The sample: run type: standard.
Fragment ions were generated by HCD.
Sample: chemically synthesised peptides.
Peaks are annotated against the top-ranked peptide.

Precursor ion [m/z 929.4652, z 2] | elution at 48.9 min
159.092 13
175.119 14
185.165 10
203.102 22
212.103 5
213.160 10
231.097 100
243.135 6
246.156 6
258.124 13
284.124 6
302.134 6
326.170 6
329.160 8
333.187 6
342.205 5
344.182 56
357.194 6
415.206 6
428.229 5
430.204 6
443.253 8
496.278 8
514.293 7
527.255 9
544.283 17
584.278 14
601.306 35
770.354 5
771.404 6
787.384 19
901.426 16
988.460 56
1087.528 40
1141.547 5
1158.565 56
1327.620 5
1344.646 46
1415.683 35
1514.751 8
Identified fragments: b2 231.097 | y11 1158.565 | y9 988.460 | b3 344.182 | y12 1344.646 | y10 1087.528 | y6 601.306 | y13 1415.683 | a2 203.102 | y7 787.384 | y5 544.283 | y8 901.426 | y1 175.119 | y6-NH3 584.278 | immonium W 159.092 | int. AW 258.124 | int. LV-CO 185.165 | int. LV 213.160 | y5-NH3 527.255 | b4 443.253 | int. AWA 329.160 | y14 1514.751 | b5-H2O 496.278 | b3-H2O 326.170 | y4-NH3 430.204 | int. EL 243.135 | y3 333.187 | y2 246.156 | b7 771.404 | int. VAW 357.194 | y7-NH3 770.354 | int. VAWA 428.229 | int. ELV 342.205 | int. PN 212.103 | y11-NH3 1141.547 | y12-NH3 1327.620
Proposed peptide: TELVAWAVSNWGPNSAR
Est. probability: 99%
Could also be: none found
Formula: C83H124N24O25; Precursor mass error: -0.6 ppm; Measured neutral mass: 1856.916 Da